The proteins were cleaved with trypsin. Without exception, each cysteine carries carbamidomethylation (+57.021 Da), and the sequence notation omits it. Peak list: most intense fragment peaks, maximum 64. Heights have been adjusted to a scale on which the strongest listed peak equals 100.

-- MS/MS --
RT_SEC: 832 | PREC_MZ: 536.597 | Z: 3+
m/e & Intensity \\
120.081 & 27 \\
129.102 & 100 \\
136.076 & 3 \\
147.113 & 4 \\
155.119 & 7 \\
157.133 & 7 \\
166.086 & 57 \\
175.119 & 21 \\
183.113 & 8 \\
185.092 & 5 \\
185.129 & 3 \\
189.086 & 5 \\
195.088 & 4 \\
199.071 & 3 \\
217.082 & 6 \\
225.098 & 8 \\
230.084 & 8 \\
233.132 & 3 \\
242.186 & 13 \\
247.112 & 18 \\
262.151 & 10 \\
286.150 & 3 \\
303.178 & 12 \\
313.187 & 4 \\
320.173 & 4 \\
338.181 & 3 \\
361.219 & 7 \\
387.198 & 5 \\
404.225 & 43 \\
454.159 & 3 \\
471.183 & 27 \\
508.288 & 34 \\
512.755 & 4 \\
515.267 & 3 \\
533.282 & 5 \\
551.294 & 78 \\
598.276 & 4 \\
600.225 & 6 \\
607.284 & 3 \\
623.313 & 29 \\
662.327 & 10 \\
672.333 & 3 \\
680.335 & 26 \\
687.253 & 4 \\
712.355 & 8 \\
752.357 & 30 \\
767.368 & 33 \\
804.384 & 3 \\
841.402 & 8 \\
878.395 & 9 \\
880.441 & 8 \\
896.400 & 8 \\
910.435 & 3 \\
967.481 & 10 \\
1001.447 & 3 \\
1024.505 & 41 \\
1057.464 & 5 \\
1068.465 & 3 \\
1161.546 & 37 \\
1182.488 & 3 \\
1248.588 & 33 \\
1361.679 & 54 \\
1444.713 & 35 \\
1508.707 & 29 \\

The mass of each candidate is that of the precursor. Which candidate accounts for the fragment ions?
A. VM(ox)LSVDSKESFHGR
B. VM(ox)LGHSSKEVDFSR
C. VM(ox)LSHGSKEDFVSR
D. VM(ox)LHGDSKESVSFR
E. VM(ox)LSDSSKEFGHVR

Best fit: C

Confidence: fairly high, 90%
Ions assigned: 175.12 is y1 | 262.15 is y2 | 361.22 is y3 | 508.29 is y4 | 623.31 is y5 | 752.36 is y6 | 880.44 is y7 | 967.48 is y8 | 1024.51 is y9 | 512.76 is y9(2+) | 1248.59 is y11 | 1361.68 is y12 | 1508.71 is y13 | 247.11 is b2 | 672.33 is y12-18(2+) | 1444.71 is y13-64 | 183.11 is b2-64 | 515.27 is prec-64(3+) | 320.17 is internal LSH-18 | 338.18 is internal LSH | 120.08 is imm. F
Likely interfering peptide: LKPSNGDESEFTQR, 3+, precursor 536.59. Ions: 242.19 is b2 | 303.18 is y2 | 404.23 is y3 | 551.29 is y4 | 680.34 is y5 | 767.37 is y6 | 841.40 is b8